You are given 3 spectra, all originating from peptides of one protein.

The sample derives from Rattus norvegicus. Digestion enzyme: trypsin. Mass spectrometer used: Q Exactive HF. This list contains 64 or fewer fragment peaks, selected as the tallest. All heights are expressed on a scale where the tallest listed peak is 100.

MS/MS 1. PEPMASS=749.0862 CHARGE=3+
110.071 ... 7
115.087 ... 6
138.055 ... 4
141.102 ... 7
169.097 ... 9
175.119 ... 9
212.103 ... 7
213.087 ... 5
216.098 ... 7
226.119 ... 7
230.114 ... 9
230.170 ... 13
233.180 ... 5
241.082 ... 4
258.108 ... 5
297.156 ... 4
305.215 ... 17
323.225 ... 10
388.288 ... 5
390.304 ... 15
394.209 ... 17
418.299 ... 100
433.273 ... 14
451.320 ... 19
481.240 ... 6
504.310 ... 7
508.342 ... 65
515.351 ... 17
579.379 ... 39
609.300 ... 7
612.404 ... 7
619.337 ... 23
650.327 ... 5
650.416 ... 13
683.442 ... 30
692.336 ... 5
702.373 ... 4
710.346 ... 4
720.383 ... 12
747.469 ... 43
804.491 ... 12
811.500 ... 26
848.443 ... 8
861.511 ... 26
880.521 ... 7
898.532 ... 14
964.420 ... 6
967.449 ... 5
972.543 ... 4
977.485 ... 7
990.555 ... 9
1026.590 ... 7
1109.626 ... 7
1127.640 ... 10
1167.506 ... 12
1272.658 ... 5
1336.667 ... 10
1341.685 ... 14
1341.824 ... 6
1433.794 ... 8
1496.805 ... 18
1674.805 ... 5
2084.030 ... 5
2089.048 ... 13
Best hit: [TMTpro]-LPPAQSQTQEGGPAAGK[TMTpro] (0.99)
Peak identities: y1+ 451.320; y2+ 508.342; y3+ 579.379; y4+ 650.416; y5+ 747.469; y6+ 804.491; y7+ 861.511; y8+ 990.555; b1+ 418.299; b2+ 515.351; b3+ 612.404; b4+ 683.442; b5+ 811.500; b6+ 898.532; b7+ 1026.590; b8+ 1127.640; y8-H2O+ 972.543; b6-H2O+ 880.521; b8-H2O+ 1109.626; a1+ 390.304; int. PA-CO 141.102; int. PA 169.097; int. GGP 212.103; int. QS 216.098; int. GPA 226.119; int. QT 230.114; int. QE 258.108; int. PAQ 297.156; int. PPAQ 394.209; int. PPAQS 481.240; int. PPAQSQ 609.300; whole tag 305.215

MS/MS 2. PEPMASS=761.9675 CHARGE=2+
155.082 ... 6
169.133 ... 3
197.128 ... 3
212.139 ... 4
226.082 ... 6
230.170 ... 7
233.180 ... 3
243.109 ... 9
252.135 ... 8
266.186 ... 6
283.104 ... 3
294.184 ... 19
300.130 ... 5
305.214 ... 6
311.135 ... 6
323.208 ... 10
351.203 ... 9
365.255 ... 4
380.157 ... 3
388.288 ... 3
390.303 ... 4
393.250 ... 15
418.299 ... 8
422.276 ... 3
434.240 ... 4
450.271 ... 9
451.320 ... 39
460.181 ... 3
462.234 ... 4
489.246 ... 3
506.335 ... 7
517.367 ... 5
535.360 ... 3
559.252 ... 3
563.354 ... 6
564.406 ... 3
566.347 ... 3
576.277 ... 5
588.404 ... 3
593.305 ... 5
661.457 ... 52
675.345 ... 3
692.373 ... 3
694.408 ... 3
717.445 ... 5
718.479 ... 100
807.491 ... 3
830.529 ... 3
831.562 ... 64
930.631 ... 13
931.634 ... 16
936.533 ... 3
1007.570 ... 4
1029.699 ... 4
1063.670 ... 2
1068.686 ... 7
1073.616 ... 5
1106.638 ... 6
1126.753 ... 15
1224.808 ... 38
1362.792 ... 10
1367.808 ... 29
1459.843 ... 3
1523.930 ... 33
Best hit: NQGPPVVLGPIK[TMTpro] (0.99)
Peak identities: y1+ 451.320; y2+ 564.406; y3+ 661.457; y4+ 718.479; y5+ 831.562; y6+ 930.631; y7+ 1029.699; y8+ 1126.753; b2+ 243.109; b3+ 300.130; b6+ 593.305; b7+ 692.373; b2-NH3+ 226.082; b3-NH3+ 283.104; b4-NH3+ 380.157; b6-NH3+ 576.277; b7-NH3+ 675.345; int. GP 155.082; int. PV-CO 169.133; int. PV 197.128; int. GPP 252.135; int. PPV 294.184; int. GPPV 351.203; int. PPVV 393.250; int. PPVVL 506.335; int. PPVVLG 563.354; whole tag 305.214

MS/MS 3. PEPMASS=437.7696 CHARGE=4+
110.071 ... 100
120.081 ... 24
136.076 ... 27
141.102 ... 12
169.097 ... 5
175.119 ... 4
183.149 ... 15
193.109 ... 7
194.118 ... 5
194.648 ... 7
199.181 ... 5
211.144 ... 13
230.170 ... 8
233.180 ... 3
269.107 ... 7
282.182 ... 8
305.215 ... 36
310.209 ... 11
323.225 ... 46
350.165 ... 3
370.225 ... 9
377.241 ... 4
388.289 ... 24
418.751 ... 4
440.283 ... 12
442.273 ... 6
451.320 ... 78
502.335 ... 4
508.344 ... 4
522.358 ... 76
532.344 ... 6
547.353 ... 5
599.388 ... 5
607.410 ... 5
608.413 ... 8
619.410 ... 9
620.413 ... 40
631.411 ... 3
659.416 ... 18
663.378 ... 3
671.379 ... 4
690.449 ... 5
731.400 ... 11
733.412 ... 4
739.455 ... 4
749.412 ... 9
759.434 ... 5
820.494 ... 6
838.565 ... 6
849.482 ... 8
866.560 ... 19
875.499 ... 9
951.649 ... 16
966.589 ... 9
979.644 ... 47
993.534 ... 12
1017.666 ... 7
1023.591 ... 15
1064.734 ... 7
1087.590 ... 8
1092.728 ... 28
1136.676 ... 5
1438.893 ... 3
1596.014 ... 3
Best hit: NK[TMTpro]DSVPLAPAK[TMTpro] (0.99)
Peak identities: y1+ 451.320; y2+ 522.358; y3+ 619.410; y3++ 310.209; y4+ 690.449; b2+ 547.353; b4+ 749.412; b4-H2O+ 731.400; int. PLA 282.182; whole tag 305.215

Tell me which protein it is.
Microtubule-associated protein 6 (Map6, Q63560).

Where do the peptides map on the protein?
LPPAQSQTQEGGPAAGK (256-272), NKDSVPLAPAK (723-733), NQGPPVVLGPIK (875-886).

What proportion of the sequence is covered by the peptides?
4%, that is 40 of 952 residues.